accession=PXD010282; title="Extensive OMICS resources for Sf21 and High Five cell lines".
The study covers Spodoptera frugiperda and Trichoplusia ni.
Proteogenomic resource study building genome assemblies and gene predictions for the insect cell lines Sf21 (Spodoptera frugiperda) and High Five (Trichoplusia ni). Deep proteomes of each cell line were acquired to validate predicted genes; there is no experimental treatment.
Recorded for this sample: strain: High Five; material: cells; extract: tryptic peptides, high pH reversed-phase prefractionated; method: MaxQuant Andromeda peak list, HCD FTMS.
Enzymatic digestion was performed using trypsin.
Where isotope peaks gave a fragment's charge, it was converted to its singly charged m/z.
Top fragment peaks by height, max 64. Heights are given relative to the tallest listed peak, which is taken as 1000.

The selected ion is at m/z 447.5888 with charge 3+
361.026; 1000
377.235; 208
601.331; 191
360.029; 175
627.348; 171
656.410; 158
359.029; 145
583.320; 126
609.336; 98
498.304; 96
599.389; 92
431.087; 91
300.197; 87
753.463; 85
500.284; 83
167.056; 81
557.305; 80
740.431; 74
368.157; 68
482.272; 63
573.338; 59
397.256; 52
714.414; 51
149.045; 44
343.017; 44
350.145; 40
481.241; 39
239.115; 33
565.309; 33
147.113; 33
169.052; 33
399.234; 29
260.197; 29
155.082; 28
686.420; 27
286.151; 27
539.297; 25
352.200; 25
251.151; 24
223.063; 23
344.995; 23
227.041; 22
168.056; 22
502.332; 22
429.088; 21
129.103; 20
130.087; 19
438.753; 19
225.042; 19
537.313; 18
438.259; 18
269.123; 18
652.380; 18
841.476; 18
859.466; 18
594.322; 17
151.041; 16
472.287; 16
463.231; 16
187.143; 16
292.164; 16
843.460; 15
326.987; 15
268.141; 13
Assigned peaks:
y1 +K	147.113
y2 +L	260.197
y3 +H	397.256
y4 +T	498.304
y5 +E	627.348
y6 +L	740.431
y7 +T	841.476
b2 +ER	286.151
b3 +L	399.234
b4 +T	500.284
b5 +T	601.331
b6 +L	714.414
b7 +E	843.460
y1-H2O	129.103
y1-NH3	130.087
y5-H2O	609.336
b2-H2O	268.141
b2-NH3	269.123
b4-H2O	482.272
b5-H2O	583.320
b5-H2O^2	292.164
a4	472.287
a5	573.338
a6	686.420
internal ETH-H2O	350.145
internal THL	352.200
internal ETH	368.157
internal LETH	481.241
Leading candidate: ERLTTLETHLK, probability 0.99
PTMs: none
Molecular formula: C58H101N17O19
Calculated mass: 1339.7460 Da
Precursor mass error: -1.0 ppm
Intensity explained: 35%
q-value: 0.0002
Protein: Uncharacterized protein LOC113504913 (LOC113504913, A0A7E5WSE6)
Protein positions: 1559-1569
Organism: Trichoplusia ni
Residues whose order the peaks leave open: E1-R2